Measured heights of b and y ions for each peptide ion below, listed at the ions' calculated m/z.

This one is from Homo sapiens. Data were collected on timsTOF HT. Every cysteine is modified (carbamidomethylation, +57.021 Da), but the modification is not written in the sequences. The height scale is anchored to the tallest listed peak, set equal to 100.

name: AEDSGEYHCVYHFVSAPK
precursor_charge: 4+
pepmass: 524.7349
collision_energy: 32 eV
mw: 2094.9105
masses: [724.780, 648.372, 315.203, 672.830, 501.303, 818.882, 393.219, 754.361, 890.909, 1207.593, 402.235, 785.430, 244.166, 1148.431, 948.494, 1047.562]
heights: [100, 67, 66, 63, 56, 56, 55, 53, 47, 42, 41, 39, 31, 25, 23, 18]
assignment: ["b12^2+", "y6", "y3", "y11^2+", "y5", "y13^2+", "y7^2+", "y12^2+", "y15^2+", "y10", "y4", "y7", "y2", "b10", "y8", "y9"]

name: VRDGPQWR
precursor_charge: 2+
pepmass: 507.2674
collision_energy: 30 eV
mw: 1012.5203
masses: [371.204, 643.331, 428.225, 256.177, 489.257, 758.358, 653.337, 839.416]
heights: [100, 58, 39, 38, 33, 31, 24, 18]
assignment: ["b3", "y5", "b4", "b2", "y3", "y6", "b6", "b7"]

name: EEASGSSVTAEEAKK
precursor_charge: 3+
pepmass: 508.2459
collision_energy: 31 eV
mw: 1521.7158
masses: [259.092, 597.304, 481.761, 604.330, 632.823, 776.415, 675.367, 875.483, 275.208, 553.788, 475.287, 346.245, 1106.569]
heights: [100, 62, 47, 45, 38, 36, 35, 32, 30, 30, 27, 21, 14]
assignment: ["b2", "y12^2+", "y9^2+", "y5", "y13^2+", "y7", "y6", "y8", "y2", "y11^2+", "y4", "y3", "y11"]

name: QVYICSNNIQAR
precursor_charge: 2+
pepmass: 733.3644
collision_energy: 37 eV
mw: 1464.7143
masses: [374.215, 504.282, 802.417, 962.447, 1075.531, 1238.595]
heights: [100, 83, 73, 63, 57, 41]
assignment: ["y3", "b4", "y7", "y8", "y9", "y10"]

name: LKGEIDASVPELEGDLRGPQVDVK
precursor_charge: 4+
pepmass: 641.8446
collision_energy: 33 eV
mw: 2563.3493
masses: [919.486, 428.250, 713.388, 656.846, 777.910, 656.361, 814.430, 826.436]
heights: [100, 76, 68, 38, 36, 34, 29, 24]
assignment: ["y17^2+", "b4", "y13^2+", "y12^2+", "y14^2+", "b6", "b8", "y15^2+"]

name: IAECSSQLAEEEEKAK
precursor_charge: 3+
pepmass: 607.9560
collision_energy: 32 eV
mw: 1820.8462
masses: [674.833, 854.888, 346.245, 933.452, 431.711, 523.772, 802.859, 776.324, 819.370, 862.415, 314.171, 475.287, 1348.659, 648.266, 889.408, 604.330, 1046.536, 733.373]
heights: [100, 86, 83, 71, 65, 61, 61, 59, 59, 49, 47, 47, 38, 35, 29, 27, 24, 22]
assignment: ["y12^2+", "y15^2+", "y3", "y8", "y7^2+", "y9^2+", "b14^2+", "b7", "y14^2+", "y7", "b3", "y4", "y12", "b6", "b8", "y5", "y9", "y6"]

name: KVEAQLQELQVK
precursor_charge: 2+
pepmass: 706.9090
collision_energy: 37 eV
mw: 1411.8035
masses: [374.240, 246.181, 1056.605, 1284.716, 744.425, 487.324, 1185.647, 228.171, 357.213, 857.509, 556.309, 926.494, 1266.705, 1167.637, 616.366, 985.568, 797.452, 669.393, 1039.578]
heights: [100, 67, 65, 58, 50, 49, 47, 47, 44, 40, 40, 35, 33, 32, 26, 24, 23, 18, 17]
assignment: ["y3", "y2", "y9", "y11", "y6", "y4", "y10", "b2", "b3", "y7", "b5", "b8", "b11", "b10", "y5", "y8", "b7", "b6", "b9"]

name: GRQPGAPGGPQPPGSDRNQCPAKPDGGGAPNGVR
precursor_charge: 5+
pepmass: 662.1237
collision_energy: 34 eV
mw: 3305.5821
masses: [332.680, 542.305, 498.746, 727.385, 550.783, 784.406, 502.257, 1055.496, 1104.022, 438.228, 925.956, 996.486, 562.794, 664.353, 670.363, 445.252, 1003.507, 721.374, 1195.618, 567.300, 496.263, 778.395, 613.342]
heights: [100, 99, 67, 66, 64, 63, 59, 59, 55, 49, 49, 46, 45, 44, 43, 34, 33, 24, 24, 22, 21, 19, 15]
assignment: ["b7^2+", "y5", "y11^2+", "y8", "b12^2+", "y9", "b11^2+", "y21^2+", "y22^2+", "b10^2+", "y18^2+", "y11", "y12^2+", "b7", "y7", "y4", "b11", "b8", "y13", "b6", "b5", "b9", "y6"]

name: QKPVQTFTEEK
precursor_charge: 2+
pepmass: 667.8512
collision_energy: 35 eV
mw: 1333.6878
masses: [981.489, 1078.542, 754.362, 276.155, 653.314, 1059.547, 882.420]
heights: [100, 100, 99, 94, 93, 77, 44]
assignment: ["y8", "y9", "y6", "y2", "y5", "b9", "y7"]

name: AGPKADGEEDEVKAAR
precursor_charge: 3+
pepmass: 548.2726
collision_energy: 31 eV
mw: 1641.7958
masses: [645.302, 609.784, 788.426, 726.342, 445.288, 855.384, 970.411, 917.469]
heights: [100, 98, 90, 83, 81, 62, 33, 30]
assignment: ["y12^2+", "y11^2+", "y7", "b8", "y4", "b9", "b10", "y8"]